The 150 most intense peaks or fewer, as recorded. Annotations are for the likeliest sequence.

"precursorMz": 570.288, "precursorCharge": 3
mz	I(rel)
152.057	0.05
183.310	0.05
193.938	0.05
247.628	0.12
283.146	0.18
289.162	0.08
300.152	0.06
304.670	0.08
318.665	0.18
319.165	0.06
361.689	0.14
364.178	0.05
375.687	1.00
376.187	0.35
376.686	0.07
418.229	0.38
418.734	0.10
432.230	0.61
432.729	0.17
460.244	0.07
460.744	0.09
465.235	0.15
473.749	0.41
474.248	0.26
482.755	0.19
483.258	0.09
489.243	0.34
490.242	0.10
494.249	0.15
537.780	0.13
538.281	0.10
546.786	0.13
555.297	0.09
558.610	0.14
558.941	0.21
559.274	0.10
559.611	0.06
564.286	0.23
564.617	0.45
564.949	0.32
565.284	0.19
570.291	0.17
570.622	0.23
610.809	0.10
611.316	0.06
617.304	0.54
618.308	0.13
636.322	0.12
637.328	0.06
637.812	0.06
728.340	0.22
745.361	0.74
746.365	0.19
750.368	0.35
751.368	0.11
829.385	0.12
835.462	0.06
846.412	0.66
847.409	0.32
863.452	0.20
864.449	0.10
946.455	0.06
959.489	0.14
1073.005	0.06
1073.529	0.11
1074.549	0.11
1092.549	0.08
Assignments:
y2 +NR 289.162
y4 +AE 489.243
y5 +Q 617.304
y6 +Q 745.361
y7 +T 846.412
y8 +L 959.489
y9 +N 1073.529
b4 494.249
b4++ 247.628
b5++ +A 283.146
b6 +A 636.322
b6++ 318.665
b7 +N 750.368
b7++ 375.687
b8 +L 863.452
b8++ 432.230
b9++ +T 482.755
b10 +Q 1092.549
b10++ 546.786
b11++ +Q 610.809
y5-H2O++ 300.152
y6-NH3 728.340
y6-H2O++ 364.178
y7-NH3 829.385
b9-H2O++ 473.749
b10-H2O 1074.549
b10-H2O++ 537.780
b12-NH3++ 637.812
a8 835.462
parent-H2O+++ 564.286
parent-NH3+++ 564.617
parent+++ 570.291
b6++ isotope 319.165
b7++ isotope 376.187
b7++ 2nd isotope 376.686
b8++ isotope 432.729
b9-H2O++ isotope 474.248
b9++ isotope 483.258
y4 isotope 490.242
b10-H2O++ isotope 538.281
parent-NH3+++ isotope 564.949
parent-NH3+++ 2nd isotope 565.284
parent+++ isotope 570.622
b11++ isotope 611.316
y5 isotope 618.308
b6 isotope 637.328
y6 isotope 746.365
b7 isotope 751.368
y7 isotope 847.409
b8 isotope 864.449
Sequence: AREHAANLTQQAENR - 0.99
PTMs: none
Formula: C68H113N27O25
Theoretical neutral mass: 1707.8401 Da
Bonds covered: 9 of 14
Precursor neutral mass: 1707.842 Da

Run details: Sample from Ferrimicrobium acidiphilum DSM 19497. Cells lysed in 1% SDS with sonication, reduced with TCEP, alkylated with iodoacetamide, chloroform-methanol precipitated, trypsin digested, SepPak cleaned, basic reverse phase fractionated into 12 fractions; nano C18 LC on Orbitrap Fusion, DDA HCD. Sample conditions: strain: DSM 19497; material: cells. Proteolysis was carried out with trypsin. Tandem mass spectra were obtained on Orbitrap Fusion by means of HCD fragmentation.